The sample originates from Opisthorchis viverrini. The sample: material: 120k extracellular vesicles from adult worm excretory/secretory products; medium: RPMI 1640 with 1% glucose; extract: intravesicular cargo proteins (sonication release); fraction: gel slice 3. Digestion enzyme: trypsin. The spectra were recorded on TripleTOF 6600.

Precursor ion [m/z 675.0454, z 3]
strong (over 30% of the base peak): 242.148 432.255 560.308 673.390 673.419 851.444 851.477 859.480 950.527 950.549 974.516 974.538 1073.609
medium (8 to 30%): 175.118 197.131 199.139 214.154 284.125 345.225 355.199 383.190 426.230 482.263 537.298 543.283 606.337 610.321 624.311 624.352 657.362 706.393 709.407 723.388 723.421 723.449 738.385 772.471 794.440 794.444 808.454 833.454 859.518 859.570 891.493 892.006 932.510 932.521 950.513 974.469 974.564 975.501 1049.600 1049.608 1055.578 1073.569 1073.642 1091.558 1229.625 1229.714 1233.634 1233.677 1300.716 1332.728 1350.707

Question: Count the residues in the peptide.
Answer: It has 20 residues.

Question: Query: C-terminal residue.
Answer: Arginine, i.e. R.

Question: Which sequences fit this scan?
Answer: QIPADVVAGVVDSVLQSGLR
Probability: 99%

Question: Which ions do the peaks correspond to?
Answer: 175.118 -> y1; 345.225 -> y3; 432.255 -> y4; 560.308 -> y5; 673.390 -> y6; 772.471 -> y7; 859.518 -> y8; 974.516 -> y9; 1073.609 -> y10; 537.298 -> y10 2+; 1229.714 -> y12; 1300.716 -> y13; 891.493 -> y18 2+; 242.148 -> b2; 624.352 -> b6; 723.388 -> b7; 794.440 -> b8; 851.477 -> b9; 950.527 -> b10; 1049.600 -> b11; 1350.707 -> b14; 543.283 -> y5-NH3; 1055.578 -> y10-H2O; 606.337 -> b6-H2O; 706.393 -> b7-NH3; 833.454 -> b9-H2O; 932.521 -> b10-H2O; 1233.634 -> b13-H2O; 1332.728 -> b14-H2O; 214.154 -> a2; 284.125 -> internal PAD; 383.190 -> internal PADV; 482.263 -> internal PADVV; 892.006 -> y18 2+ M+1